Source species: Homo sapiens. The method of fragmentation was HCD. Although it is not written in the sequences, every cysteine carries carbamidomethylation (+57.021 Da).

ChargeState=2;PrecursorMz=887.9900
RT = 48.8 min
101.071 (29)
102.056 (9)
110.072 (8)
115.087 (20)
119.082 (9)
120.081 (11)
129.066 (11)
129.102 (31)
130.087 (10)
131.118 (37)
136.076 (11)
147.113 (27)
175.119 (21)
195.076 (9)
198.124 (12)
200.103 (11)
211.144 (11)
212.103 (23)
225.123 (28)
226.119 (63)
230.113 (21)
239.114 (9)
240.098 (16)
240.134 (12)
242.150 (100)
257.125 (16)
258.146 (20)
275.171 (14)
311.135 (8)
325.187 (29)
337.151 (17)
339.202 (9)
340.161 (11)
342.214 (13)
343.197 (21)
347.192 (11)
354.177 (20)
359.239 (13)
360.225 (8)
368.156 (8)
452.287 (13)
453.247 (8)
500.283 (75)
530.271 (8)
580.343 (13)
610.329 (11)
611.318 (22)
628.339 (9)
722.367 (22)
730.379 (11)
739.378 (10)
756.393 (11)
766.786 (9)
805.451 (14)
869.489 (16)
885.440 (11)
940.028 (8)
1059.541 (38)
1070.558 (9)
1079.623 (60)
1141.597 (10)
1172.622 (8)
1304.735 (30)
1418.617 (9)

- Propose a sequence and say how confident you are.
  LQTQPQPLLQQPQQK - high

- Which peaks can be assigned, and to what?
  101.071 -> imm Q, 129.102 -> y1-H2O, 130.087 -> y1-NH3, 147.113 -> y1, 198.124 -> QP-CO internal, 211.144 -> PL internal, 212.103 -> QT-H2O internal, 225.123 -> b2-NH3, 226.119 -> QP internal, 230.113 -> QT internal, 242.150 -> b2, 257.125 -> QQ internal, 258.146 -> y2-NH3, 275.171 -> y2, 325.187 -> b3-H2O, 339.202 -> QPL internal, 343.197 -> b3, 354.177 -> QPQ internal, 452.287 -> QPLL internal, 453.247 -> b4-H2O, 500.283 -> y4, 580.343 -> PLLQQ internal, 611.318 -> y5-NH3, 628.339 -> y5, 739.378 -> y6-NH3, 756.393 -> y6, 869.489 -> y7, 1079.623 -> y9, 1304.735 -> y11

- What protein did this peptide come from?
  Cell division cycle and apoptosis regulator protein 1 (CCAR1, Q8IX12), residues 261 to 275.

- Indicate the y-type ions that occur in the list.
  y1, y2, y4, y5, y6, y7, y9 and y11.

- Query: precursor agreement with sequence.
  By calculation the m/z is 887.9941, which means an error of -4.7 ppm.

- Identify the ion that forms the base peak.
  That's b2 at m/z 242.150, in other words the first 2 residues (LQ), charge 1+.